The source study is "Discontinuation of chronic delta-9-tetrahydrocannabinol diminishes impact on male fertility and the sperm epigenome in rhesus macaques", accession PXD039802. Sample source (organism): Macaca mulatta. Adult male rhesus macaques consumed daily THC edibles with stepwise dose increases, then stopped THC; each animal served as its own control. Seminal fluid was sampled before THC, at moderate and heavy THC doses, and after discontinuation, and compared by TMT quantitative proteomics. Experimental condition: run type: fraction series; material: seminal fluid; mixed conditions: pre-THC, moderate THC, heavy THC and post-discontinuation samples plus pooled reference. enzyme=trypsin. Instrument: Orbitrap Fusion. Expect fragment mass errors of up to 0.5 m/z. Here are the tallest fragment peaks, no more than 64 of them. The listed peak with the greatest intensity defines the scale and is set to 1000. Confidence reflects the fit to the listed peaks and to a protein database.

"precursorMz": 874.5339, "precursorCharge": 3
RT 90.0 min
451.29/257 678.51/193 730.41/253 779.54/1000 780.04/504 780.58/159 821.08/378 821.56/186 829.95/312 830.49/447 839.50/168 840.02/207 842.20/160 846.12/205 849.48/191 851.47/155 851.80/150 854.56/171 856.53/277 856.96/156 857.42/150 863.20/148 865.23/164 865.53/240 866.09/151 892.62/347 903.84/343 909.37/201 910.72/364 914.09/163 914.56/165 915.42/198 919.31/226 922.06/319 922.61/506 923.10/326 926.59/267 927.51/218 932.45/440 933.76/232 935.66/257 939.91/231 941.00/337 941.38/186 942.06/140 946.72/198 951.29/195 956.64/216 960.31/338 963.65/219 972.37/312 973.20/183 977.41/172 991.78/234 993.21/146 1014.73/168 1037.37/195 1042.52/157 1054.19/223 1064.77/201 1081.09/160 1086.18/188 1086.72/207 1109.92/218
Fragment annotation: y1+ +K(+304.21) (451.29) | y3+ +NL (678.51) | y4+ +T (779.54) | y5+ +I (892.62) | y6+ +A (963.65) | y7+ +T (1064.77) | b9++ (829.95) | b10++ +A (865.53) | b11++ +I (922.06) | b12++ +T (972.37) | b14++ +NL (1086.18)
Proposed peptides:
1) (+304.21)-K(+304.21)YLGPQYVTAITNLK(+304.21), probability 99%
Formula: C104[13C]21H204N22[15N]6O31
Matched intensity: 23%
Backbone bonds with an ion: 6 of 14
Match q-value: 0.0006
Precursor neutral mass: 2620.580 Da
Termini: one end was not made by the enzyme